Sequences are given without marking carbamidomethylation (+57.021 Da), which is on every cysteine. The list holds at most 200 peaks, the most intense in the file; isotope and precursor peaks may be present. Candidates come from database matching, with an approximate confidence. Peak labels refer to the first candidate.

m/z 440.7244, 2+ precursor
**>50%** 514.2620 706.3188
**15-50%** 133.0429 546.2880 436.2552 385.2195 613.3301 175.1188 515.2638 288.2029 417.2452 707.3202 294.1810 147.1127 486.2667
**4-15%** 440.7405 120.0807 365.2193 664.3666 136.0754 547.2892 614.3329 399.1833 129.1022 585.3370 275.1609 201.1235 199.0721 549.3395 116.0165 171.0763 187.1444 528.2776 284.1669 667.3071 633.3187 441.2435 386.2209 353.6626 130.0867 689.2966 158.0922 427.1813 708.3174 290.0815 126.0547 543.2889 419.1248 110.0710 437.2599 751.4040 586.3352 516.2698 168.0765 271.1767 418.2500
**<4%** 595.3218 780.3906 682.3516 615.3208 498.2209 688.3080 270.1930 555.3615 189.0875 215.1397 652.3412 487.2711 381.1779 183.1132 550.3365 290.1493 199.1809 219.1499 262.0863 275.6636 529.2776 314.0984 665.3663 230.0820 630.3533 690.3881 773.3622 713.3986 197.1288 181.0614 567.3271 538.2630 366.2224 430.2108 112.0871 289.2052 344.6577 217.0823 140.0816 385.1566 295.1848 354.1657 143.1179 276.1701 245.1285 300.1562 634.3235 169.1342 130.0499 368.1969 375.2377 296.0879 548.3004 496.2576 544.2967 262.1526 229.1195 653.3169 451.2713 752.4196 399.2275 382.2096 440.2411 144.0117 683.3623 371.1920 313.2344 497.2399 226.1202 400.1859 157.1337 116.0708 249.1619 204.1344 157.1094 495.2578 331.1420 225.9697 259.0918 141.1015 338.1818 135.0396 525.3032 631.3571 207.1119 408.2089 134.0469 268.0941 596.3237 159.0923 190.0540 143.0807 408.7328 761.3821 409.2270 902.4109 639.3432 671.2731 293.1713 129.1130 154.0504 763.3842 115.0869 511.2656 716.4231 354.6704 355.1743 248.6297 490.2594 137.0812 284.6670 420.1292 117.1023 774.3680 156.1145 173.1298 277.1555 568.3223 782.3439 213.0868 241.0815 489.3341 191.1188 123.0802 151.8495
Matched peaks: 147.1127 -> y1; 294.1810 -> y2; 365.2193 -> y3; 436.2552 -> y4; 549.3395 -> y5; 664.3666 -> y6; 751.4040 -> y7; 217.0823 -> b2; 129.1022 -> y1-H2O; 130.0867 -> y1-NH3; 276.1701 -> y2-H2O; 277.1555 -> y2-NH3; 199.0721 -> b2-H2O; 314.0984 -> b3-H2O; 427.1813 -> b4-H2O; 498.2209 -> b5-H2O; 189.0875 -> a2; 120.0807 -> immonium F; 295.1848 -> y2 iso1; 366.2224 -> y3 iso1; 437.2599 -> y4 iso1; 665.3663 -> y6 iso1
Candidate sequences: {"ESDIAAFK": "99%"}
Mods: none
Precursor mass error: +0.5 ppm
Bonds covered: 7 of 7
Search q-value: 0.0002
Observed mass: 879.434 Da
Stretches of unproven order: none
Probable second peptide in the scan: RLDEVCEELR/3 at m/z 440.22, with 175.1188 -> y1; 270.1930 -> b2; 288.2029 -> y2; 385.2195 -> b3; 417.2452 -> y3; 514.2620 -> b4; 546.2880 -> y4; 613.3301 -> b5; 706.3188 -> y5; 773.3622 -> b6

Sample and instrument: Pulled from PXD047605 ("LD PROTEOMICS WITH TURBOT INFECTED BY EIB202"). Sample origin: Scophthalmus maximus. Conditions of this sample: material: liver lipid droplets; time: 48 hours post-injection; treatment: PBS injection (control). For digestion, trypsin was used. The instrument was Q Exactive HF, and the fragmentation method was HCD.